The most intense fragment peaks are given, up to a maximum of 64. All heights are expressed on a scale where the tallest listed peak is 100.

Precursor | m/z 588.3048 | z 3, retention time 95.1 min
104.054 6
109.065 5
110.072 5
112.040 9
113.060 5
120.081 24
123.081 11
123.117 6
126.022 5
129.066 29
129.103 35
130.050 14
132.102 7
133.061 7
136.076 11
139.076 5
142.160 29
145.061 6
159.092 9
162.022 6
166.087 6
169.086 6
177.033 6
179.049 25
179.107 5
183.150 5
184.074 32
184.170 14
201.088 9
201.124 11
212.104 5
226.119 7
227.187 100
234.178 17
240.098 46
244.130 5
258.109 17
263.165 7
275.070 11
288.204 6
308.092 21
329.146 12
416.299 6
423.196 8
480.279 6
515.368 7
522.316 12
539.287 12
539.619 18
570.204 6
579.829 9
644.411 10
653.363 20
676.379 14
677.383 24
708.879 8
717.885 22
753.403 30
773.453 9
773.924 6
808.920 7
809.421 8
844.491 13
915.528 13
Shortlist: {"(+42.01)-SQAEFDKAAEEVKRL": "99%"}
PTMs: acetylation on the N-terminus
Calculated mass: 1761.8897 Da
Bonds covered: 14 of 14
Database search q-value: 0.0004
Taxon: Mus musculus
Measured neutral mass: 1761.893 Da
Residues the ladder does not order: none
Peak identities:
y(1): 132.102
y(2): 288.204
y(3): 416.299
y(4): 515.368
y(5): 644.411
y(6): 773.453
y(7): 844.491
y(8): 915.528
y(9)^2+: 522.316
y(10)^2+: 579.829
y(11)^2+: 653.363
y(12)^2+: 717.885
y(13)^2+: 753.403
b(1): 130.050
b(2): 258.109
b(3): 329.146
y(12)-H2O^2+: 708.879
y(14)-NH3^2+: 808.920
b(2)-H2O: 240.098
immonium F: 120.081
y(14)-NH3^2+ iso1: 809.421

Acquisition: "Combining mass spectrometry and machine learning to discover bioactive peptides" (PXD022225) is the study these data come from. Sample from Mus musculus. Digestion: none; peptides measured without protease treatment. These are HCD spectra.